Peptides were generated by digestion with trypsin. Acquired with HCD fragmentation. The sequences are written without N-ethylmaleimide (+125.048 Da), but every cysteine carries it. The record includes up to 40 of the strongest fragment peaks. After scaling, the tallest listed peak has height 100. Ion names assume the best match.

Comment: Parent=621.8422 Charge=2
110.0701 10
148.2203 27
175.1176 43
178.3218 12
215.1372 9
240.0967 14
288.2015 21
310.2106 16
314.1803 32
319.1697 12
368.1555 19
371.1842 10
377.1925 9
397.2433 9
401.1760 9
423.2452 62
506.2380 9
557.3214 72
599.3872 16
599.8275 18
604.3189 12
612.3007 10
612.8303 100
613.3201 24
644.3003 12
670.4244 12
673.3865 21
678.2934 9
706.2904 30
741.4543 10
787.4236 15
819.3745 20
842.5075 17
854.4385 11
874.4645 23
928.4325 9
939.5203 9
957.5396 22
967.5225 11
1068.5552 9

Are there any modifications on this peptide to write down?
Negative.

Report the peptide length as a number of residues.
Its length is 11 residues.

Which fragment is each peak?
- y1, 175.1176
- y5, 599.3872
- y6, 670.4244
- y7, 741.4543
- y8, 842.5075
- y9, 957.5396
- y10²⁺, 557.3214
- b3, 401.1760
- b6, 644.3003
- b7²⁺, 371.1842
- b8, 854.4385
- b9, 967.5225
- b10, 1068.5552
- y9-H2O, 939.5203
- parent-H2O²⁺, 612.8303
- parent-NH3²⁺, 613.3201
- internal-LT, 215.1372

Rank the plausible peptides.
ERDTAAPLLTR 99%